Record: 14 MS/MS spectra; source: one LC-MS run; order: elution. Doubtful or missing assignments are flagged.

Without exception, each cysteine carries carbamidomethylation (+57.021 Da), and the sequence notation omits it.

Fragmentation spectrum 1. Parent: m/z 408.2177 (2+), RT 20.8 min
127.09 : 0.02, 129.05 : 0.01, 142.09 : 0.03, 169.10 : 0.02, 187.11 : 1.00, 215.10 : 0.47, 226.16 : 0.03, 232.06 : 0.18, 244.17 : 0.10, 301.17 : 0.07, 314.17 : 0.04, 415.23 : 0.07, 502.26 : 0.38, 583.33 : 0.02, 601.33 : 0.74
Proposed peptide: DVVSGNPK, 0.98
Peak labels: a2 (187.11), y6 (601.33), b2 (215.10), y5 (502.26), y2 (244.17), y4 (415.23), y6++ (301.17), b3 (314.17), y2-H2O (226.16), y6-H2O (583.33)

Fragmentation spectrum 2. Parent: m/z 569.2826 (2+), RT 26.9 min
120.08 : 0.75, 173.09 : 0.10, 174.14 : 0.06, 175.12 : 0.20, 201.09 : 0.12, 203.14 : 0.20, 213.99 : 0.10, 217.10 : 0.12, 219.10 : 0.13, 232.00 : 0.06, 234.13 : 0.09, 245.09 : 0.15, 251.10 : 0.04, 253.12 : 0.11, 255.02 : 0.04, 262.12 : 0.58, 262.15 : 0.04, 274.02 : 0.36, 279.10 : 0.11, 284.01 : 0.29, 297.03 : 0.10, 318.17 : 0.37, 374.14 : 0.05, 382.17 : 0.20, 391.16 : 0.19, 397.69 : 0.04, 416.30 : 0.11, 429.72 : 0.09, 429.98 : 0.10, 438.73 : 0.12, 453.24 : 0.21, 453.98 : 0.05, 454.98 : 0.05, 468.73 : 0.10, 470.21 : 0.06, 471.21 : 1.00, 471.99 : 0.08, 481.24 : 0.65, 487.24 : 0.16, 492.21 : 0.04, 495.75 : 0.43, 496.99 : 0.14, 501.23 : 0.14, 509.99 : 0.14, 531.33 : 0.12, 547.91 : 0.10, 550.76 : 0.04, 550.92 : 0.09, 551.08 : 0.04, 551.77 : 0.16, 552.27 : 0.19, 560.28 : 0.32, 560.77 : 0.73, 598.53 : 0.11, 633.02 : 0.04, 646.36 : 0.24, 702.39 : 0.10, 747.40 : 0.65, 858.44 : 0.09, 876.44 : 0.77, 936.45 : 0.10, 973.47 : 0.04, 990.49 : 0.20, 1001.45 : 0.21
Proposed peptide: FNETDDLKR, 0.99
Peak labels: y7 (876.44), immonium F (120.08), precursor-NH3++ (560.77), y6 (747.40), b2 (262.12), y8++ (495.75), precursor-H2O++ (560.28), y5 (646.36), y1 (175.12), y8 (990.49), b3 (391.16), y8-NH3++ (487.24), b2-NH3 (245.09), y7++ (438.73), y4 (531.33), y3 (416.30), y7-H2O++ (429.72), a2 (234.13), y7-H2O (858.44), b3-NH3 (374.14), b4 (492.21)

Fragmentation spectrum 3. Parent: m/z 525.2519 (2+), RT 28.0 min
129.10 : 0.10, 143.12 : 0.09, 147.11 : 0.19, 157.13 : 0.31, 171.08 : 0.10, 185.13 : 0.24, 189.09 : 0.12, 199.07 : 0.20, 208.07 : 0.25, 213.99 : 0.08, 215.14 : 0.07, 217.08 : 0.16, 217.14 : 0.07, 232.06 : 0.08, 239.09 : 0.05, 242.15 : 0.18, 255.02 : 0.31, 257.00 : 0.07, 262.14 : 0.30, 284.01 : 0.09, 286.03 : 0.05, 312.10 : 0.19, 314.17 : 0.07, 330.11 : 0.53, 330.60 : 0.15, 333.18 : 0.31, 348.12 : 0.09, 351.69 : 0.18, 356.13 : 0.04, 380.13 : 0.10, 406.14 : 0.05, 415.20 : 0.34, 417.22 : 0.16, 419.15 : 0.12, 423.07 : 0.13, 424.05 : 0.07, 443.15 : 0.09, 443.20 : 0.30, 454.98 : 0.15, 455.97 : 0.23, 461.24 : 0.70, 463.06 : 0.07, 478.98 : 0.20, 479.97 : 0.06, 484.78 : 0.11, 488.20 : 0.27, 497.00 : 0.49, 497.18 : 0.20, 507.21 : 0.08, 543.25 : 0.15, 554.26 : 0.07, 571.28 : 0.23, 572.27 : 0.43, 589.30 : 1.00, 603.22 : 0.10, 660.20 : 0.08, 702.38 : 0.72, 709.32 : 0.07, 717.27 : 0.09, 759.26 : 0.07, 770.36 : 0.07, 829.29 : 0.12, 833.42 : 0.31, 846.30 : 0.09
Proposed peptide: ESMLQQADK, 0.99
Peak labels: y5 (589.30), y6 (702.38), y4 (461.24), b3-H2O (330.11), y5-NH3 (572.27), y3 (333.18), y7 (833.42), y2 (262.14), b4-H2O (443.20), y5-H2O (571.28), b2-H2O (199.07), y1 (147.11), y6++ (351.69), LQ internal (242.15), y7++ (417.22), b2 (217.08), a2 (189.09), y1-H2O (129.10), b3 (348.12), b7-H2O (770.36)

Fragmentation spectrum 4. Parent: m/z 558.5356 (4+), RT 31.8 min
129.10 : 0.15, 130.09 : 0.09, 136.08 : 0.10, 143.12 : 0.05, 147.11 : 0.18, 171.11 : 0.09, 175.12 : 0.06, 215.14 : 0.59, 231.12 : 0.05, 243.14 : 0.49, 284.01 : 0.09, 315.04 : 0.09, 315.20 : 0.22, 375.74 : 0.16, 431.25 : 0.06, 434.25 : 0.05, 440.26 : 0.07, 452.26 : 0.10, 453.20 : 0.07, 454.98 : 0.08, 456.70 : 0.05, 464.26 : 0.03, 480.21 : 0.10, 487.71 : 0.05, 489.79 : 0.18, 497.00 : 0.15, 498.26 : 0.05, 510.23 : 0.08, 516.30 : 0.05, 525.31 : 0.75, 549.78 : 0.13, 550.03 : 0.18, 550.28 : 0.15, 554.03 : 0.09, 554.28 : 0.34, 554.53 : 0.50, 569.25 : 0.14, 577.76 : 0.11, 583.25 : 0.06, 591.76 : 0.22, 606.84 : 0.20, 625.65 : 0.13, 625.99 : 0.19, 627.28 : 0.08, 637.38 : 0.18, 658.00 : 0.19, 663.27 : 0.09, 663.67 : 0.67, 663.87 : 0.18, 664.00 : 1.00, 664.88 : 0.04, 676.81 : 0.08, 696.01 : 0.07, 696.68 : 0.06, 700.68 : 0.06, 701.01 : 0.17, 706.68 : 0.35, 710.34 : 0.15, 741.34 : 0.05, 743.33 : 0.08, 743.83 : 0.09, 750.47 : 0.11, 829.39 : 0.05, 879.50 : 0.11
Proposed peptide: MKKLEN(+0.98)CNYAVELGKHPAK, 0.70; else MKKLENCN(+0.98)YAVELGKHPAK, 0.15
Positional isomers that this scan does not fully resolve.
Peak labels under the best match: y10++ (525.31), precursor-NH3++++ iso1 (554.53), precursor-NH3++++ (554.28), y3 (315.20), b9++ (591.76), y11++ (606.84), y17+++ (658.00), y1 (147.11), y9++ (489.79), y12++ (663.87), y6 (637.38), y7++ (375.74), y1-H2O (129.10), y7 (750.47), y8 (879.50), y4 (452.26), immonium Y (136.08), precursor-H2O++++ (554.03), y1-NH3 (130.09), b8++ (510.23), b11++ (676.81), b10++ (627.28), y8++ (440.26), y8-H2O++ (431.25), b9-NH3++ (583.25), y10-H2O++ (516.30), b12++ (741.34), y4-H2O (434.25)

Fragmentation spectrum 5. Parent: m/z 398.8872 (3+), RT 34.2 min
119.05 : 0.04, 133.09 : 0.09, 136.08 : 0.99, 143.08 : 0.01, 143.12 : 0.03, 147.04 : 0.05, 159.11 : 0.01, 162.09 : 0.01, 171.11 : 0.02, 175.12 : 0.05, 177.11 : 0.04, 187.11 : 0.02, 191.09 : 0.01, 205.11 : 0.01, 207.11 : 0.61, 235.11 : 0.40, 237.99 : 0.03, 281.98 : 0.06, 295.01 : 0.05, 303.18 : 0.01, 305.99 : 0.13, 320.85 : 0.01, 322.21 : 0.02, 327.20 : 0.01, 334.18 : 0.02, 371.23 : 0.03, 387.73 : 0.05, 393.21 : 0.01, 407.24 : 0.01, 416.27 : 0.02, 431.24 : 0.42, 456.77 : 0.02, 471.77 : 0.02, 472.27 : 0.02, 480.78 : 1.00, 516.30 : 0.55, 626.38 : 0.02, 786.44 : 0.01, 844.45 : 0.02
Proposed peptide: YAVSMARRIGA, 0.99
Peak labels: y9++ (480.78), immonium Y (136.08), a2 (207.11), y10++ (516.30), y8++ (431.24), b2 (235.11), y7++ (387.73), AV-CO internal (143.12), y9-H2O++ iso1 (472.27), y6++ (322.21), y9-H2O++ (471.77), y6-NH3 (626.38), y8-NH3 (844.45), AV internal (171.11), b3 (334.18), y4 (416.27), VS internal (187.11), precursor-NH3+++ (393.21), VS-CO internal (159.11), y9+++ (320.85)

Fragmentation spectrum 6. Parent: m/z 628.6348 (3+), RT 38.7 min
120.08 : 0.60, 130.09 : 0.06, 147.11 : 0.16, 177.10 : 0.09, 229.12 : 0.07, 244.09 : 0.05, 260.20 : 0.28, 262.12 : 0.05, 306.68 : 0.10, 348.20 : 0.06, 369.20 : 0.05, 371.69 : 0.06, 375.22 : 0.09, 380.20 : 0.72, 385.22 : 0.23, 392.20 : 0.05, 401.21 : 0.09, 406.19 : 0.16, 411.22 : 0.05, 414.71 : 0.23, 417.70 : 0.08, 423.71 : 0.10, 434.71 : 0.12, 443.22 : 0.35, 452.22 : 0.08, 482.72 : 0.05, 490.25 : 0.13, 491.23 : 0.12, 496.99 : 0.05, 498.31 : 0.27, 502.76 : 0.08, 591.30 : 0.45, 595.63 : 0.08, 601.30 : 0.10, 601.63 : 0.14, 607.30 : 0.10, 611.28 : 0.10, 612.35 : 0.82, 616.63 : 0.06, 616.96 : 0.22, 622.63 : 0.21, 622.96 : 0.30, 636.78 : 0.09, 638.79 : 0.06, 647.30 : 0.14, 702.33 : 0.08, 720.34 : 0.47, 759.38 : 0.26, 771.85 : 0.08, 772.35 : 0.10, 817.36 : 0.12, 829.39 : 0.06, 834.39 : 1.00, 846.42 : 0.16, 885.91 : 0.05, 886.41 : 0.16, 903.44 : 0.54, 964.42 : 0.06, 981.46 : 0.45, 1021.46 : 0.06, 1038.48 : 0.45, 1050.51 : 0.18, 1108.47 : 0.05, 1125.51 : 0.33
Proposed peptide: RIDINM(+15.99)SGFNETDDLK, 0.99
Peak labels: y7 (834.39), b5 (612.35), b6++ (380.20), immonium F (120.08), b8 (903.44), y6 (720.34), y9 (1038.48), y5 (591.30), y8 (981.46), b8-H2O++ (443.22), y10 (1125.51), precursor-NH3+++ (622.96), y2 (260.20), b4 (498.31), b6 (759.38), b7-H2O++ (414.71), b3 (385.22), precursor-H2O+++ (622.63), b9 (1050.51), b7 (846.42), b8-NH3 (886.41), y1 (147.11), b11++ (647.30), y4 (490.25), y7-NH3 (817.36), y8++ (491.23), precursor-CH4SO+++ (607.30), b5++ (306.68), b7++ (423.71), y3 (375.22), y11++ (636.78), y7++ (417.70), b8++ (452.22), y6-H2O (702.33), ID internal (229.12), b11-NH3++ (638.79), b7-NH3 (829.39), y1-NH3 (130.09), y9-NH3 (1021.46), y8-NH3 (964.42), b6-NH3++ (371.69), NE internal (244.09), y8-NH3++ (482.72), FN internal (262.12)

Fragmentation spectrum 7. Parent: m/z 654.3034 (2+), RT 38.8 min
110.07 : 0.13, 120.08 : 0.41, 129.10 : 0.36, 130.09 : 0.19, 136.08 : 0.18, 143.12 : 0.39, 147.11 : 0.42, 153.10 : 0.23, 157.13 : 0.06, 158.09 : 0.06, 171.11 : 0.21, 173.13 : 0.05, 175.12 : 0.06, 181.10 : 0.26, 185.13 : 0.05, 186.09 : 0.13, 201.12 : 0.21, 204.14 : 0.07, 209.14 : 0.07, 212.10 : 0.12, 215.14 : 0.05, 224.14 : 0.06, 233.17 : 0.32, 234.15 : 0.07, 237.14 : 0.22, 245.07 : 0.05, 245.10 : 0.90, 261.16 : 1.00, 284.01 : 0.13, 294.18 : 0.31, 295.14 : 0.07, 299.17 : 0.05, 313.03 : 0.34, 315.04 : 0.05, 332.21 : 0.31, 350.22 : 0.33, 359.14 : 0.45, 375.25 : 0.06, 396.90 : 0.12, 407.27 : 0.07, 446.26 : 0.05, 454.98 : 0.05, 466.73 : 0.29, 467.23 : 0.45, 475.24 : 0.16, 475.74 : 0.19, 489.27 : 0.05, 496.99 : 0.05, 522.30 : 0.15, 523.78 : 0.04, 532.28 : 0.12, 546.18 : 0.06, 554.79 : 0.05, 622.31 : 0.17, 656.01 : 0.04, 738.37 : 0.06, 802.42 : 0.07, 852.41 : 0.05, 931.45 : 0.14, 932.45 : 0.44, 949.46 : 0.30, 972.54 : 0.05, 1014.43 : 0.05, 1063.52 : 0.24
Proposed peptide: PM(+15.99)NPNTDDLFK, 0.99
Peak labels: b2 (245.10), b3 (359.14), y1 (147.11), immonium F (120.08), y1-H2O (129.10), y2 (294.18), y8 (949.46), b2-CH4SO (181.10), y9 (1063.52), y1-NH3 (130.09), precursor-CH4SO++ (622.31), y8++ (475.24), y4 (522.30), y8-H2O (931.45), y3 (407.27), b3-CH4SO (295.14), y6 (738.37), y7 (852.41), b9 (1014.43)

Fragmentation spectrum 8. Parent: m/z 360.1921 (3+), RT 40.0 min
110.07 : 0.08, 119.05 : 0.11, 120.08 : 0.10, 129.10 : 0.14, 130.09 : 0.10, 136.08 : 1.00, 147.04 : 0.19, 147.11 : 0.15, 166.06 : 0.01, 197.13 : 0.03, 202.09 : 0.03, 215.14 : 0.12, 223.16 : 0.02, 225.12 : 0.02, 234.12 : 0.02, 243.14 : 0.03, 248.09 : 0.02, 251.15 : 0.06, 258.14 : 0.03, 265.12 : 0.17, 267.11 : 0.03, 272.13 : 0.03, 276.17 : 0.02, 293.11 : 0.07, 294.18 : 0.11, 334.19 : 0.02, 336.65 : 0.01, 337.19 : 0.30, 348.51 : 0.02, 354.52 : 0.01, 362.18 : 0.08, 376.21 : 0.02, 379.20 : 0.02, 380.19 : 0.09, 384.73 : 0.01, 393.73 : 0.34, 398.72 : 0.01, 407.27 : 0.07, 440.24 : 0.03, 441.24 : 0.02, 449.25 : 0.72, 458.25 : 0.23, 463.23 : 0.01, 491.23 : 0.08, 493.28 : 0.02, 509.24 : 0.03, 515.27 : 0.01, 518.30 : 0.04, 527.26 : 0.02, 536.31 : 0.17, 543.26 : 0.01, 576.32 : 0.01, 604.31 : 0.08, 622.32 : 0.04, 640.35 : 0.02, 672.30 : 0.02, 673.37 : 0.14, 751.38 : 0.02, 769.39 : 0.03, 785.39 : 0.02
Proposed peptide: YELHELFK, 0.99
Peak labels: immonium Y (136.08), y7-H2O++ (449.25), y6++ (393.73), y5++ (337.19), y7++ (458.25), a2 (265.12), y4 (536.31), y1 (147.11), y5 (673.37), y1-H2O (129.10), EL-CO internal (215.14), y2 (294.18), immonium F (120.08), y1-NH3 (130.09), ELH internal (380.19), immonium H (110.07), ELH-H2O internal (362.18), y3 (407.27), b2 (293.11), LH internal (251.15), y4-H2O (518.30), ELHE internal (509.24), EL internal (243.14), b4++ (272.13), HE internal (267.11), HELF internal (527.26), b6 (785.39), b5 (672.30), EL-H2O internal (225.12), y2-H2O (276.17), LH-CO internal (223.16), b5++ (336.65), b4 (543.26), y6-H2O++ (384.73), a4 (515.27)

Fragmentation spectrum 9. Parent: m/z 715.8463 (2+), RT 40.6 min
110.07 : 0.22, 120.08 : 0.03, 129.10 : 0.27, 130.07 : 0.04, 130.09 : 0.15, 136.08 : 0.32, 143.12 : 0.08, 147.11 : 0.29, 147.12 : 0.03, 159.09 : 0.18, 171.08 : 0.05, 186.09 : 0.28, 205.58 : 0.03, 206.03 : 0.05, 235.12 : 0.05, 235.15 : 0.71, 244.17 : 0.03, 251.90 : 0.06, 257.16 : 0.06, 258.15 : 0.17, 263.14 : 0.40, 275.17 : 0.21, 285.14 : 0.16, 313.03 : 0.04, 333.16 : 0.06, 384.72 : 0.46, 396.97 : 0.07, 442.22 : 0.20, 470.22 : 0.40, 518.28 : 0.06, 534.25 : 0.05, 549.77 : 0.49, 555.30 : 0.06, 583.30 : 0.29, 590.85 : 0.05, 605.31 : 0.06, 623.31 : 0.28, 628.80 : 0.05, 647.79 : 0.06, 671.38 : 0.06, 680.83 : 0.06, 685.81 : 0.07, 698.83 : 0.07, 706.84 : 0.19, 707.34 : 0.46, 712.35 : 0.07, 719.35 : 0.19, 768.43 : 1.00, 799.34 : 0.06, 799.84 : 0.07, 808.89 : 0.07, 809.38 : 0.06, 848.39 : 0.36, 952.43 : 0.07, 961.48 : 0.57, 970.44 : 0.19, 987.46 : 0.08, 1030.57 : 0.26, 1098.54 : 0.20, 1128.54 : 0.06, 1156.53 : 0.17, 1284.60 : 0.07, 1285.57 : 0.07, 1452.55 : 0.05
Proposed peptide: ANFHLENSGWQK, 0.99
Peak labels: y8 (961.48), y9++ (549.77), precursor-NH3++ (707.34), b4 (470.22), y7 (848.39), b5 (583.30), y1 (147.11), y10++ (623.31), b2 (186.09), y1-H2O (129.10), immonium H (110.07), y2 (275.17), a4 (442.22), y9 (1098.54), y6 (719.35), b9 (970.44), precursor-H2O++ (706.84), immonium W (159.09), b10 (1156.53), y2-NH3 (258.15), FH internal (285.14), y1-NH3 (130.09), b6 (712.35), b9-H2O (952.43), b11 (1284.60), y4 (518.28), y5 (605.31), b3 (333.16), a5 (555.30), y2-H2O (257.16), immonium F (120.08)

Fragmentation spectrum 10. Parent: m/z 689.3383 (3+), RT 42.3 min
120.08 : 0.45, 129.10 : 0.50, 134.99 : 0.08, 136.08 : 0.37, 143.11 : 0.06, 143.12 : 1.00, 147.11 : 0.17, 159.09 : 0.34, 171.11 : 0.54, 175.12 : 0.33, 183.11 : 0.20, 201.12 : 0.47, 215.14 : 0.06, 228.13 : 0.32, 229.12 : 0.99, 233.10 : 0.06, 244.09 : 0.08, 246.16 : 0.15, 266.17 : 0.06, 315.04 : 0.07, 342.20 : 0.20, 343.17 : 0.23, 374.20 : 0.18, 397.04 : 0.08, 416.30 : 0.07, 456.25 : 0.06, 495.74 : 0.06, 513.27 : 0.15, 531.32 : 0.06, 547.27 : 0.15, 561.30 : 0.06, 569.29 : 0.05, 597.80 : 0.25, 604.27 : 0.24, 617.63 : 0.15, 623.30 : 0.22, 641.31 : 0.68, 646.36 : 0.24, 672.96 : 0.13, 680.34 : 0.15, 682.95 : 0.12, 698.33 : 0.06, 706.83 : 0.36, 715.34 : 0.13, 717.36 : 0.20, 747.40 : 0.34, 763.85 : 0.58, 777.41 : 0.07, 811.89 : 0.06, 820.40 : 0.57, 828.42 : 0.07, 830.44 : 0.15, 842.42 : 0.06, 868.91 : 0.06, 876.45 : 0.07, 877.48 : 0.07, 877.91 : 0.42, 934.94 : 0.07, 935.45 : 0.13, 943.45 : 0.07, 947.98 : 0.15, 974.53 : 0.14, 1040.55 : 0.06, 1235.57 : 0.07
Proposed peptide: (+42.01)-RIDINMSGFNETDDLKR, 0.99
Peak labels: y11++ (641.31), y13++ (763.85), y14++ (820.40), immonium F (120.08), y15++ (877.91), y12++ (706.83), y6 (747.40), y1 (175.12), y10++ (597.80), y5 (646.36), DIN internal (343.17), y16+++ (623.30), IDI internal (342.20), y6++ (374.20), y14+++ (547.27), y3 (416.30), y7 (876.45), y14-NH3++ (811.89), y8++ (495.74), IDIN internal (456.25), y12-NH3++ (698.33), y15-H2O++ (868.91), y4++ (266.17), y4 (531.32), y9++ (569.29)

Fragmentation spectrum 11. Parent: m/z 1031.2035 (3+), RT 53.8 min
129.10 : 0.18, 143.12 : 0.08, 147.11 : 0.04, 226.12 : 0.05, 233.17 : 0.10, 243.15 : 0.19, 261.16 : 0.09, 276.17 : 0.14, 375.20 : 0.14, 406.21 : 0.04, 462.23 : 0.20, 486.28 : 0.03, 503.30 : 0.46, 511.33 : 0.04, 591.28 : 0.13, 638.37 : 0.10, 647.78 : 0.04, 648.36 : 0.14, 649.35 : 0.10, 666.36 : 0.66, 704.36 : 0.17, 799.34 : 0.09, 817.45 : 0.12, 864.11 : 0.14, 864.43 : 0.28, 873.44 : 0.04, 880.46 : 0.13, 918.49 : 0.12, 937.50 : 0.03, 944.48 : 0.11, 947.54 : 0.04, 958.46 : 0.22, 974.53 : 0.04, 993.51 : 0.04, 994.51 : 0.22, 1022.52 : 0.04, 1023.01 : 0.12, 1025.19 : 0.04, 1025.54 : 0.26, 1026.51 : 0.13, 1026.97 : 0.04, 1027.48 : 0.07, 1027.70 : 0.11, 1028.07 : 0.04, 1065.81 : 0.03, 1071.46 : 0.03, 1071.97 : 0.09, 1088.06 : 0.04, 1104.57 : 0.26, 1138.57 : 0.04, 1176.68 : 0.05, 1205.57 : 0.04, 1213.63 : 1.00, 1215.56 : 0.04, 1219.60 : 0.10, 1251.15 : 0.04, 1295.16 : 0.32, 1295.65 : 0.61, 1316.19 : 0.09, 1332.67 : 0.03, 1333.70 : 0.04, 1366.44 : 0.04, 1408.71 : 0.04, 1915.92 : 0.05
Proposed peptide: LFNKYPALTKPENQDIDWTLLEGETR, 0.99
Peak labels: y21++ (1213.63), b5 (666.36), b4 (503.30), y22++ (1295.16), y9 (1104.57), b17++ (994.51), y16++ (958.46), y4 (462.23), b2-H2O (243.15), y6 (704.36), b5-H2O (648.36), b3 (375.20), y2 (276.17), b15++ (880.46), y5 (591.28), y8 (918.49), y7 (817.45), y24+++ (944.48), y10 (1219.60), a5 (638.37), a2 (233.17), b2 (261.16), b10 (1176.68), y16 (1915.92), precursor-H2O+++ (1025.19), PALTK internal (511.33), y17++ (1022.52), b24++ (1408.71), b8 (947.54), NKY internal (406.21), b21++ (1251.15), y25+++ (993.51), b4-NH3 (486.28), y11 (1332.67)

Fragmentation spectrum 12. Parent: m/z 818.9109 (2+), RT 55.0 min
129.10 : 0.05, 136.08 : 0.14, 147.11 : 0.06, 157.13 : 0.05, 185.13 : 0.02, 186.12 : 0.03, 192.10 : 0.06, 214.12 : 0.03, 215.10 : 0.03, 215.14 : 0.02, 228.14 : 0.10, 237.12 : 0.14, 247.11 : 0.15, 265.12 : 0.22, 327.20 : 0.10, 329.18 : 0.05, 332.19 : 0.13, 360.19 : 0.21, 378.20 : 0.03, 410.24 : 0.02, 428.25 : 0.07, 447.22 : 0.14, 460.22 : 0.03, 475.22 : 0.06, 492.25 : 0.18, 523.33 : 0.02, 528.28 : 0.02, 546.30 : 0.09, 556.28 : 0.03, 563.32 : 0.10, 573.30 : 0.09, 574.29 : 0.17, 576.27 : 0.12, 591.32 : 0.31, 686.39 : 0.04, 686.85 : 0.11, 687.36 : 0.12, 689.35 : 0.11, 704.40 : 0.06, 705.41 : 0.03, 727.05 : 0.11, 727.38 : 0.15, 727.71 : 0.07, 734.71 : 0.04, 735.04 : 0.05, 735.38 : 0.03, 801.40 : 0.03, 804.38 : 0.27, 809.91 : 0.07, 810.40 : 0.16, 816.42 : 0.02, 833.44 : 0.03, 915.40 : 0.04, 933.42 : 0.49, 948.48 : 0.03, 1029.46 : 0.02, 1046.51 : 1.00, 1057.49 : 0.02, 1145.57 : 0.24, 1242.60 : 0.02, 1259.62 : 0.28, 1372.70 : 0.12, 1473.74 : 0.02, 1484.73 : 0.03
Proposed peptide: YTLNVLEDLGDGQ(+0.98)KA, 0.99
Peak labels: y10 (1046.51), y9 (933.42), b5 (591.32), y12 (1259.62), y8 (804.38), y11 (1145.57), b2 (265.12), b3-H2O (360.19), b4 (492.25), b5-NH3 (574.29), precursor-NH3++ (810.40), b2-H2O (247.11), a2 (237.12), immonium Y (136.08), y13 (1372.70), y6 (576.27), y7 (689.35), y13++ (686.85), a5 (563.32), LN internal (228.14), LNV internal (327.20), b5-H2O (573.30), TLNV internal (428.25), precursor-H2O++ (809.91), b4-NH3 (475.22), b6 (704.40), y3-H2O (329.18), y9-H2O (915.40), b6-H2O (686.39), NV internal (214.12), NV-CO internal (186.12), b7 (833.44), b3 (378.20), b8 (948.48), TL internal (215.14), b7-NH3 (816.42), y14 (1473.74)

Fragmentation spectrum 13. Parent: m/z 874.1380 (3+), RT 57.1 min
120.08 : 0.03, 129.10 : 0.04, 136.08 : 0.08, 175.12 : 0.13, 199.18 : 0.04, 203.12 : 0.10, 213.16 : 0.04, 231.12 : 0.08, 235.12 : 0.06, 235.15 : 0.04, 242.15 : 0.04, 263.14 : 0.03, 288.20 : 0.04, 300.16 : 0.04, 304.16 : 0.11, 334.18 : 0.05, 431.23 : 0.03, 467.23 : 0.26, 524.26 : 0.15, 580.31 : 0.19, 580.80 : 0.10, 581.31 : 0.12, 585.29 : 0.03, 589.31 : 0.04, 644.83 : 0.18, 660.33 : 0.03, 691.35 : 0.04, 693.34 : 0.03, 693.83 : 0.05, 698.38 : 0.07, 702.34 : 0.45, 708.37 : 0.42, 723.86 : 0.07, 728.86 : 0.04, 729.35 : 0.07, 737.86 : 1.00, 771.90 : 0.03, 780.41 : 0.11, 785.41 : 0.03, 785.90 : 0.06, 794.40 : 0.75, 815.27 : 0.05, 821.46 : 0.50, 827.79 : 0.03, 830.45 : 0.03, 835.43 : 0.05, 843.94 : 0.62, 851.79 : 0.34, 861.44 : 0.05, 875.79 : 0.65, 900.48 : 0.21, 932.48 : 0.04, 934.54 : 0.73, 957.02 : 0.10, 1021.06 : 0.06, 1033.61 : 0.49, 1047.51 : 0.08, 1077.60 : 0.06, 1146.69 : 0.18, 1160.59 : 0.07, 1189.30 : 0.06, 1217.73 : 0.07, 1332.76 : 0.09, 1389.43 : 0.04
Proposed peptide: PHVNHLYADLQDALVILQLYER, 0.99
Peak labels: b13++ (737.86), b14++ (794.40), y7 (934.54), b15++ (843.94), y6 (821.46), y8 (1033.61), b12++ (702.34), y5 (708.37), y3 (467.23), b16++ (900.48), y4 (580.31), b11++ (644.83), y9 (1146.69), b9++ (524.26), y1 (175.12), y2 (304.16), b10++ (580.80), b17++ (957.02), y11 (1332.76), immonium Y (136.08), b9 (1047.51), b13-NH3++ (729.35), b10 (1160.59), y10 (1217.73), b6 (698.38), b19++ (1077.60), b14-NH3++ (785.90), b18++ (1021.06), b2 (235.12), b7 (861.44), b15-NH3++ (835.43), b12-NH3++ (693.83), b13-H2O++ (728.86), b8 (932.48), LQ internal (242.15), LV internal (213.16), ADL internal (300.16), y5-NH3 (691.35), b12-H2O++ (693.34), b5 (585.29), b7++ (431.23)

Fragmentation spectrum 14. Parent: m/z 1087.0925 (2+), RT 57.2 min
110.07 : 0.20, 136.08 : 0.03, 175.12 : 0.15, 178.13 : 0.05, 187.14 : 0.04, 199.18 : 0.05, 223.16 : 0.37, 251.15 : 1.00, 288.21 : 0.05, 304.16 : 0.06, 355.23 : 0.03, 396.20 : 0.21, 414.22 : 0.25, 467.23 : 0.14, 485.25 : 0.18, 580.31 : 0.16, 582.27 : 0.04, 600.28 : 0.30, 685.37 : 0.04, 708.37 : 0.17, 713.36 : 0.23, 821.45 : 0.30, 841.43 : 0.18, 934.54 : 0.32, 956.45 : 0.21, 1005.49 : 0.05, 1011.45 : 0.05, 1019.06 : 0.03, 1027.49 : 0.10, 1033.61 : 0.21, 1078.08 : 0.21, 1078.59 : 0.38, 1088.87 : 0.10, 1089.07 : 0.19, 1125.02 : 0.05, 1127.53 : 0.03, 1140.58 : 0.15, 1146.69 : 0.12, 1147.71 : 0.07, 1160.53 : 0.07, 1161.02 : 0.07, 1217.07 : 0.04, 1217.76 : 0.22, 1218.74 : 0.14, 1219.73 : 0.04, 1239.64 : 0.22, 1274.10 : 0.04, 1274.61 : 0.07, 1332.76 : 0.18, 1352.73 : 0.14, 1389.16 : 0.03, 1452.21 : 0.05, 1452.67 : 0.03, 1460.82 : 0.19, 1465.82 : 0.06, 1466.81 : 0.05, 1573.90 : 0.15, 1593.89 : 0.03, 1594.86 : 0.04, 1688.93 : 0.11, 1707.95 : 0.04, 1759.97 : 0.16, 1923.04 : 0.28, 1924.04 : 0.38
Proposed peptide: HLYADLQDALVILQLYER, 0.99
Peak labels: b2 (251.15), precursor-NH3++ (1078.59), y16 iso1 (1924.04), a2 (223.16), y7 (934.54), b5 (600.28), y6 (821.45), y16 (1923.04), b3 (414.22), b6 (713.36), b11 (1239.64), b3-H2O (396.20), y8 (1033.61), b8 (956.45), precursor-H2O++ (1078.08), immonium H (110.07), y12 (1460.82), b7 (841.43), y11 (1332.76), b4 (485.25), y5 (708.37), y15 (1759.97), y4 (580.31), y13 (1573.90), y1 (175.12), b10 (1140.58), y3 (467.23), b12 (1352.73), y9 (1146.69), y14 (1688.93), b9 (1027.49), b13 (1465.82), y2 (304.16), b5-H2O (582.27), a6 (685.37), ILQ internal (355.23), immonium Y (136.08)

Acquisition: Sample origin: Homo sapiens. These are HCD spectra.